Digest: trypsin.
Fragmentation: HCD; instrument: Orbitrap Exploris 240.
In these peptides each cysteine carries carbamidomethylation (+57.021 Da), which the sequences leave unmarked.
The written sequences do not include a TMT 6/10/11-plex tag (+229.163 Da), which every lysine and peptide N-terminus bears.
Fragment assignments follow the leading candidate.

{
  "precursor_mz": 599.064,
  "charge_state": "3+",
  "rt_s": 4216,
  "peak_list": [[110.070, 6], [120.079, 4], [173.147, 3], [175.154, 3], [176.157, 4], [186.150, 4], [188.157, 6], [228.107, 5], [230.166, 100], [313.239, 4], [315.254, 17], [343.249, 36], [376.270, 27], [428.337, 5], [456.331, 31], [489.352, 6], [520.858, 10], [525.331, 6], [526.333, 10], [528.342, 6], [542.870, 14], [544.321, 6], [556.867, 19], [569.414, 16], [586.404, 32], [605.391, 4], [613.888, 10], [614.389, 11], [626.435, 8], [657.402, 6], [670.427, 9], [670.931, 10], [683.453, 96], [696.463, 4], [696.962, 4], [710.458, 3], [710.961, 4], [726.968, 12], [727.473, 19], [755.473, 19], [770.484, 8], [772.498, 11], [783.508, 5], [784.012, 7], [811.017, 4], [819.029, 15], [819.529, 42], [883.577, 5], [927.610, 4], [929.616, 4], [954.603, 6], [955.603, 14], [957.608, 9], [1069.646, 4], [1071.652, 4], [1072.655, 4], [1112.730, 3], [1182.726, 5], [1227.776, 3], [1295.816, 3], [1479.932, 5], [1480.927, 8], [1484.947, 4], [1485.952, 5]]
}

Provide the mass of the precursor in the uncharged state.
A neutral mass of 1794.170 Da follows from (m/z − 1.00728) × 3.

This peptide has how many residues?
Residues: 10.

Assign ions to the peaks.
| m/z | ion |
|---|---|
| 376.270 | y1 |
| 489.352 | y2 |
| 586.404 | y3 |
| 683.453 | y4 |
| 520.858 | y5++ |
| 613.888 | y7++ |
| 670.427 | y8++ |
| 726.968 | y9++ |
| 343.249 | b1 |
| 456.331 | b2 |
| 569.414 | b3 |
| 626.435 | b4 |
| 755.473 | b5 |
| 1112.730 | b6 |
| 556.867 | b6++ |
| 605.391 | b7++ |
| 710.458 | b9++ |
| 315.254 | a1 |
| 428.337 | a2 |
| 544.321 | int. GEK |
| 657.402 | int. LGEK |
| 230.166 | whole tag |
| 614.389 | y7++ 13C |
| 670.931 | y8++ 13C |
| 710.961 | b9++ 13C |
| 727.473 | y9++ 13C |

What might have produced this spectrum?
LLLGEKPPLK 0.99

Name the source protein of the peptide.
Zinc finger matrin-type protein 4 (Zmat4, Q8BZ94), residues 105 to 114.

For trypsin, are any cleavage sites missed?
Missed sites: 0.

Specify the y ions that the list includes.
y1, y2, y3, y4, y5, y7, y8 and y9.